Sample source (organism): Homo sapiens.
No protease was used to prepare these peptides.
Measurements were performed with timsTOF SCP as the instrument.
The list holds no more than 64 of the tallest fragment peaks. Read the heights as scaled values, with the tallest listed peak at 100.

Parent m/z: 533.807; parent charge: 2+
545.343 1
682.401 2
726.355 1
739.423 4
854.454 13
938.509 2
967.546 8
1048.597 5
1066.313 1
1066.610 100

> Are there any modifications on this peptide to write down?
Modifications to report: none.

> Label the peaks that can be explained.
y4	545.343
y5	682.401
y6	739.423
y7	854.454
y8	967.546
precursor	1066.610

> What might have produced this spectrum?
VLDGHLREK (0.99)